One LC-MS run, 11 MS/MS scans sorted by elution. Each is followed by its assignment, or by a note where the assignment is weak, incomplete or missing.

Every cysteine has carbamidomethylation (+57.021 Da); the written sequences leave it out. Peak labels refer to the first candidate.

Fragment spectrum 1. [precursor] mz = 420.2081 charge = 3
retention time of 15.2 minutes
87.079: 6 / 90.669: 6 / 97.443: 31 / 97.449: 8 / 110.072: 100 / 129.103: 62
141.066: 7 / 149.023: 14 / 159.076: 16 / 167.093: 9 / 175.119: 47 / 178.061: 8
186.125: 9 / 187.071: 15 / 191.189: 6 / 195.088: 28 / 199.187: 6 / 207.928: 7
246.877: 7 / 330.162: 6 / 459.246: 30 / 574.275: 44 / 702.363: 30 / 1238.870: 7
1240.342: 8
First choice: none found

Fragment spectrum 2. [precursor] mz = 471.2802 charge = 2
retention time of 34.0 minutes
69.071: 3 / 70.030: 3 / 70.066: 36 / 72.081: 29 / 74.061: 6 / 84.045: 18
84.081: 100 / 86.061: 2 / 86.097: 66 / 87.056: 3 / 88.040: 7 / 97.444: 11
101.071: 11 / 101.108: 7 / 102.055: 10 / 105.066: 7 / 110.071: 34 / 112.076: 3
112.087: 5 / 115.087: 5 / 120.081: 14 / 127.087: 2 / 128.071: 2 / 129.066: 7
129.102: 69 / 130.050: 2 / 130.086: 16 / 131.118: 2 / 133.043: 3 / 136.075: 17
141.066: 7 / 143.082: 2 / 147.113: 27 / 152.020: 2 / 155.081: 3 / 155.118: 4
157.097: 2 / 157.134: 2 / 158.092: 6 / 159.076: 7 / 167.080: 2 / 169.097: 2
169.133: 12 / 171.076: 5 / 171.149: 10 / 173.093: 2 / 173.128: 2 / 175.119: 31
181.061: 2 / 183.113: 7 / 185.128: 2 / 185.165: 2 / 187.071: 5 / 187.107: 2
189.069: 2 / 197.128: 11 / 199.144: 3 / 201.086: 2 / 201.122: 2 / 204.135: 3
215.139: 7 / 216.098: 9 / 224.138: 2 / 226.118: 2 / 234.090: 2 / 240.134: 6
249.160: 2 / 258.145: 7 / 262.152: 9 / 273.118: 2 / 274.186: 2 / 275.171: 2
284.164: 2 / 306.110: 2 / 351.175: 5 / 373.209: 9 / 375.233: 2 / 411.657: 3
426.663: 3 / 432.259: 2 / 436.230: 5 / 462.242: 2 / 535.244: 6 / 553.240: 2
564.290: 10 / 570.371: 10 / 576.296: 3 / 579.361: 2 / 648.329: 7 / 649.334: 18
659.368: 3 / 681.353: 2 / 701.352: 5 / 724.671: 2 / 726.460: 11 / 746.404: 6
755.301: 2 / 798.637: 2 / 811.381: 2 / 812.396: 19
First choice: no reliable match

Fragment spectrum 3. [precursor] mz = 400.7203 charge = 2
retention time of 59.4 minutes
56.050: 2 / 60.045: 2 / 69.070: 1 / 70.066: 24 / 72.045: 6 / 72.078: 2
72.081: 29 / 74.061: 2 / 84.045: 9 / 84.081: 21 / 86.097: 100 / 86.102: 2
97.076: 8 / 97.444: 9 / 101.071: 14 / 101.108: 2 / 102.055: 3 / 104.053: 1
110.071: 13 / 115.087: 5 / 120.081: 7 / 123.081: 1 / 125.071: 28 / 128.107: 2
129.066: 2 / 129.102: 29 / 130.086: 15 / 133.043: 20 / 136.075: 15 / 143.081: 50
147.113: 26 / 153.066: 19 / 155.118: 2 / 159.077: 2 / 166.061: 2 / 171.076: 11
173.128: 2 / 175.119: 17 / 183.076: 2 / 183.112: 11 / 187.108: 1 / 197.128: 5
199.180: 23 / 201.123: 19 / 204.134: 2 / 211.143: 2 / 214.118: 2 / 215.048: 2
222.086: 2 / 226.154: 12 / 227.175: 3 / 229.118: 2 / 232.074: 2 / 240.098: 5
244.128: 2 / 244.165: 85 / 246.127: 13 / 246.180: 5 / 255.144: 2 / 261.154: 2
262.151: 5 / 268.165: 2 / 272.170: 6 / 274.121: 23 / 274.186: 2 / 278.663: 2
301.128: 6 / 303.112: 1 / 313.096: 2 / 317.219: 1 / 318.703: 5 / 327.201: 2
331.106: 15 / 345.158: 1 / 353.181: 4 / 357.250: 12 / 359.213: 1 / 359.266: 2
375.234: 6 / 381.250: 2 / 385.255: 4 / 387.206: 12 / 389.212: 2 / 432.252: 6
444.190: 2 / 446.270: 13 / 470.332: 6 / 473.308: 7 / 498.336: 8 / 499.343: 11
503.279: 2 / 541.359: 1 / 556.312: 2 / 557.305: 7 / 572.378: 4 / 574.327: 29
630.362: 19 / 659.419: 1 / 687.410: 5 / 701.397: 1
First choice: not identified

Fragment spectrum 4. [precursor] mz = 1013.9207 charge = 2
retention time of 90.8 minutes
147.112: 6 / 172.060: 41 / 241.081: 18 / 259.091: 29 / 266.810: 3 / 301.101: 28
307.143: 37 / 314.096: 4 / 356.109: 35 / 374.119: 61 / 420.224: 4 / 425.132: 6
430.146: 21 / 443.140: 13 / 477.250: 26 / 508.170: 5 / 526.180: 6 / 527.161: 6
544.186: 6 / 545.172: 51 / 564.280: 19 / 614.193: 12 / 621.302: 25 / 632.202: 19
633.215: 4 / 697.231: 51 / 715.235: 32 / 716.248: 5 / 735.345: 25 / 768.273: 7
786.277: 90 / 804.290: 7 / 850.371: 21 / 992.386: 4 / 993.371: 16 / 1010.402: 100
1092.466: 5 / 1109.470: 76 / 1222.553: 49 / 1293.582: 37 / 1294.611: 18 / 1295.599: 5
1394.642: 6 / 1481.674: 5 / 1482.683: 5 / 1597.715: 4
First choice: no confident match

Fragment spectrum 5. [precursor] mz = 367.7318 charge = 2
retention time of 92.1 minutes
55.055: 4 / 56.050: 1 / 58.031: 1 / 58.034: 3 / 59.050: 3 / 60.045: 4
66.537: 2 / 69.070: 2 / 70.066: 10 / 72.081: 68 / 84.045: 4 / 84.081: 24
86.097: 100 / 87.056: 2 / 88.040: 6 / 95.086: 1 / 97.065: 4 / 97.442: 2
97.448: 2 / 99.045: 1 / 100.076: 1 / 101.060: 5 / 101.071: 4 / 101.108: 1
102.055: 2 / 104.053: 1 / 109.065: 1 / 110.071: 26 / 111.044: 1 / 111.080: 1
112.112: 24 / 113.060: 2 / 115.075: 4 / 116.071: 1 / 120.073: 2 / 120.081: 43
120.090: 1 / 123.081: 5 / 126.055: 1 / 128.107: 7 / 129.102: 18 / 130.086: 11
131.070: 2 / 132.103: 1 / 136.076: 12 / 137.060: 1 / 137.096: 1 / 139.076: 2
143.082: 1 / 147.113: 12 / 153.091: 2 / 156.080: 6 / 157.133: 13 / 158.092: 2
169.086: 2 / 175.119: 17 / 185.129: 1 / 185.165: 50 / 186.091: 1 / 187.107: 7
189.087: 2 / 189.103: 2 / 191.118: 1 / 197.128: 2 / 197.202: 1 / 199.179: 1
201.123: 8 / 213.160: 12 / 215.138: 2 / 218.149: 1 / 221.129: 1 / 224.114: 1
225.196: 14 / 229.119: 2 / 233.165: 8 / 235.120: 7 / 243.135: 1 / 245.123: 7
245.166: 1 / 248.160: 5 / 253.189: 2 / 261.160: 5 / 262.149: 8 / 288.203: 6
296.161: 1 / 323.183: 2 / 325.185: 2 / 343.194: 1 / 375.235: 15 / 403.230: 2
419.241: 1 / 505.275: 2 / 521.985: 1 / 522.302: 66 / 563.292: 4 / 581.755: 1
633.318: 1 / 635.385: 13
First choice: no confident match

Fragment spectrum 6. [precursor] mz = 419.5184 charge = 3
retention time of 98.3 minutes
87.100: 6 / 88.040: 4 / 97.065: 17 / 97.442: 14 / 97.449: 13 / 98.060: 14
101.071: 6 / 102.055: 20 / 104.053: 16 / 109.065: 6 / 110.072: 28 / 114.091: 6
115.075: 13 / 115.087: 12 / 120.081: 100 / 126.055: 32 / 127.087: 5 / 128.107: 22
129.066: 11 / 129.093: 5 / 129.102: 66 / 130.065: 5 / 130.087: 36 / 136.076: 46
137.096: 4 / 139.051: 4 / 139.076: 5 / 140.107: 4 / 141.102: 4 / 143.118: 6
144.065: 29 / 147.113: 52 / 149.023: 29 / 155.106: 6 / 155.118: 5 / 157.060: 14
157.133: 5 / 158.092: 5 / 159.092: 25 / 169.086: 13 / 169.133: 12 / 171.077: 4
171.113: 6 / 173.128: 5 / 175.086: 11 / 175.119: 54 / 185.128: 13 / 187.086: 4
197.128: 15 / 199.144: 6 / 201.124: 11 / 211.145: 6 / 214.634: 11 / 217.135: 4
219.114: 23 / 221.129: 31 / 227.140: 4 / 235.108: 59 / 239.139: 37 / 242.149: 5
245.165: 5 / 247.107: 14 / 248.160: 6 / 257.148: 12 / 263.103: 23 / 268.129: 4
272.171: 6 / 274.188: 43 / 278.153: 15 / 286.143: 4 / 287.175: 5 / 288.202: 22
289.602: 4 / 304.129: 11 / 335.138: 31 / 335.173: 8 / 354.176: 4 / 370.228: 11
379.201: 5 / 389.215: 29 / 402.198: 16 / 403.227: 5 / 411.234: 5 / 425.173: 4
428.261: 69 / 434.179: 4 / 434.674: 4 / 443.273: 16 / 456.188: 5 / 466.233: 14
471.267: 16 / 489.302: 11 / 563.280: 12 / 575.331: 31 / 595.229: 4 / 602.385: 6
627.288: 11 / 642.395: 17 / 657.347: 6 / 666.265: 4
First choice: unknown

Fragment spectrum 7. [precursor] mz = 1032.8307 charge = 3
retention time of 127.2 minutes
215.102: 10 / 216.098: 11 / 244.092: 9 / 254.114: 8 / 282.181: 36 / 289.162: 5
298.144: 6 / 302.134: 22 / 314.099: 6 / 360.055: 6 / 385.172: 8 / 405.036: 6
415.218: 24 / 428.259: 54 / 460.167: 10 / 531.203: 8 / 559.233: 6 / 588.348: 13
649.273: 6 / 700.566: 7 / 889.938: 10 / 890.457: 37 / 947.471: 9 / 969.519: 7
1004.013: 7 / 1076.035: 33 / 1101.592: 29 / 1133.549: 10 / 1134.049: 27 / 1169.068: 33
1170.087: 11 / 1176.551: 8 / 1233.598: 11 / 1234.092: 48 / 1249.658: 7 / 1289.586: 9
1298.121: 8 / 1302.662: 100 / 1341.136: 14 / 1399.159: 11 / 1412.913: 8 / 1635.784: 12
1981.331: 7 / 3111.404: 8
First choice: no confident match

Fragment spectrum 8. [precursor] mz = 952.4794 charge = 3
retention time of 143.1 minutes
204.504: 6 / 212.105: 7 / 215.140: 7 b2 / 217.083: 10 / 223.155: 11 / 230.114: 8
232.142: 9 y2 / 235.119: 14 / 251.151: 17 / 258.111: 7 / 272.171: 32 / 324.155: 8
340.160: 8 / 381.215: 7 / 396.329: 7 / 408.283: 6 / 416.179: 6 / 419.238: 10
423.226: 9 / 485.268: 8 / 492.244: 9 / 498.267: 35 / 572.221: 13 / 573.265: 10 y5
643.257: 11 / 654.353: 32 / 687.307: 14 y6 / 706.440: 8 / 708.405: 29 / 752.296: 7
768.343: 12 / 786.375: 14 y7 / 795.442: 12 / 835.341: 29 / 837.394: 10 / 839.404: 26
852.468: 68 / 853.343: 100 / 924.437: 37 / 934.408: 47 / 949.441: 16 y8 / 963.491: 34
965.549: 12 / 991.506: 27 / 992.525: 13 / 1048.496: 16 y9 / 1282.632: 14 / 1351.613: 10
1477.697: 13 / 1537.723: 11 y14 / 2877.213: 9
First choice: LTYSIVGSQIQGAPASSFVYVNPEDGR
Posterior probability: 0.90

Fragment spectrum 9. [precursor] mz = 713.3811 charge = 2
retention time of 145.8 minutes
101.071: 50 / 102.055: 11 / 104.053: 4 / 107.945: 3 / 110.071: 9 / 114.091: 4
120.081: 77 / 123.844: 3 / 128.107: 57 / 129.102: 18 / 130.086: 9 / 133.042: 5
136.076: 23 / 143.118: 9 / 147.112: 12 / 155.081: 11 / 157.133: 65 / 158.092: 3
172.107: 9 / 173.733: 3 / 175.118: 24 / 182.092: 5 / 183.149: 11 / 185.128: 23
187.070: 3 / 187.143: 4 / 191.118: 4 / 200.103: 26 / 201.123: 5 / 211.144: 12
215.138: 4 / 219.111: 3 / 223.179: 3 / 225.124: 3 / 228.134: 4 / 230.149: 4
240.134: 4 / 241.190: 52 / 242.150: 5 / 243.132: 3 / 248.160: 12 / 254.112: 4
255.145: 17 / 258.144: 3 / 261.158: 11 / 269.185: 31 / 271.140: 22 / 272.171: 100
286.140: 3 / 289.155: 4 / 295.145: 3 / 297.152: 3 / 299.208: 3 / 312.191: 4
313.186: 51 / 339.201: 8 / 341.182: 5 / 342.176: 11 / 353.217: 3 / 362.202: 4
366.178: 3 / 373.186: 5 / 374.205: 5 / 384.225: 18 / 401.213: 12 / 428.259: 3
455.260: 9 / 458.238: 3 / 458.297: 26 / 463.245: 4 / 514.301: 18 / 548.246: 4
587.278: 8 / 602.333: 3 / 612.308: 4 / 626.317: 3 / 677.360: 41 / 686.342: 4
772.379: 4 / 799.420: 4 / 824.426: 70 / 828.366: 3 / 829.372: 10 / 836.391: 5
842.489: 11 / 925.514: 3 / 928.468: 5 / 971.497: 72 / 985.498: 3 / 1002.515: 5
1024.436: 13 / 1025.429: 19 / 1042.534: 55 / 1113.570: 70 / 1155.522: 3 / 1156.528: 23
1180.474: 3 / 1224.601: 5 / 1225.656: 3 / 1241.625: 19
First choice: unidentified

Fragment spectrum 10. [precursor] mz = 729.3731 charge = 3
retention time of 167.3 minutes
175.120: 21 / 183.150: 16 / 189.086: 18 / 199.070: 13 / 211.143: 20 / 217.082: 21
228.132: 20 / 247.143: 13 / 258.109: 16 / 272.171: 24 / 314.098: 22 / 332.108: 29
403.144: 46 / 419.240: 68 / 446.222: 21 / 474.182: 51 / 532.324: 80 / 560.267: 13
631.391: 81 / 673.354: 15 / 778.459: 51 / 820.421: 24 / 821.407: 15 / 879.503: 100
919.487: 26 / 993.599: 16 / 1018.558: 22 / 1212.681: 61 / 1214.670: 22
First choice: unknown

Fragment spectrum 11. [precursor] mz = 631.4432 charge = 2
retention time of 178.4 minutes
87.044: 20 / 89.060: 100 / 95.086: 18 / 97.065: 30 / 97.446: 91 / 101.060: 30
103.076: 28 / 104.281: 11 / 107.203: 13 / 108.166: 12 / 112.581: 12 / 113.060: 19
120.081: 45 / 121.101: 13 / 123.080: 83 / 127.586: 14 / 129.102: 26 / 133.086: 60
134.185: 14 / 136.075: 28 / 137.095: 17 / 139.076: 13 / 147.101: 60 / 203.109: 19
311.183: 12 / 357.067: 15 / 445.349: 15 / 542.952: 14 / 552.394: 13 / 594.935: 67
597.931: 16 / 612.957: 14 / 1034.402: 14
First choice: none found

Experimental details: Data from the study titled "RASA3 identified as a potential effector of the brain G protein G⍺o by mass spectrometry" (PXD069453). Material from Mus musculus was analysed. Experimental condition: material: whole brain lysate immunoprecipitate; treatment: anti-Gαo IP, GDP; dose: 100 µM nucleotide; extract: gel plug in-gel tryptic digest. The proteins underwent trypsin digestion. Mass spectrometer Q Exactive Plus, fragmentation HCD.